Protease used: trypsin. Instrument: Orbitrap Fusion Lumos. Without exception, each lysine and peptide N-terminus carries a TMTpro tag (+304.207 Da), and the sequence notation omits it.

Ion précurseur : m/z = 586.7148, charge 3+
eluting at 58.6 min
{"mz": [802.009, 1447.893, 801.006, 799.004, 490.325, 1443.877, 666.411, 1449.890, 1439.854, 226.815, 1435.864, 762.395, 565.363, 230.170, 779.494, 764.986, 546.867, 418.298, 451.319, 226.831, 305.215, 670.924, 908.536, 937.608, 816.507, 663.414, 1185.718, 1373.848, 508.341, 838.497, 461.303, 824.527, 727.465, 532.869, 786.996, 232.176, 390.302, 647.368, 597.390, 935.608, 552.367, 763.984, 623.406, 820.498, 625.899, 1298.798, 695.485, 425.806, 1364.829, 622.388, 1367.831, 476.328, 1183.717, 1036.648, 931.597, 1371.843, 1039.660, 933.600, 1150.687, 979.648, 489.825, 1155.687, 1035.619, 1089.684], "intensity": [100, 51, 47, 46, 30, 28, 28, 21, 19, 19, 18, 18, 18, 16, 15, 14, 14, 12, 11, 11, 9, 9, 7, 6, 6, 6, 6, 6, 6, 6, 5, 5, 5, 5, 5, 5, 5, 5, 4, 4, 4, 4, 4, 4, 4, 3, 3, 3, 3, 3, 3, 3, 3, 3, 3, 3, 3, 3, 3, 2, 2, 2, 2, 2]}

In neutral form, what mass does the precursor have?
The expression (m/z − 1.00728) × 3 evaluates to 1757.123 Da.

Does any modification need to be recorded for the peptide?
No modifications to list.

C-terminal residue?
That is lysine (K).

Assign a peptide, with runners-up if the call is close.
1. LKEITGGK, 0.99

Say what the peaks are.
305.215: cleaved tag | 390.302: a1 | 418.298: b1 | 425.806: b2++ | 451.319: y1 | 490.325: b3++ | 508.341: y2 | 546.867: b4++ | 565.363: y3 | 597.390: b5++ | 625.899: b6++ | 666.411: y4 | 670.924: y7++ | 779.494: y5 | 908.536: y6 | 979.648: b3

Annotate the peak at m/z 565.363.
The peak at m/z 565.363 is y3: the last 3 residues (GGK), charge 1+.

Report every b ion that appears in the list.
b1, b2, b3, b4, b5 and b6.

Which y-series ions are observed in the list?
y1, y2, y3, y4, y5, y6 and y7.

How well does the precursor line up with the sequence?
The theoretical value, m/z 586.7150, yields a relative error of -0.4 ppm.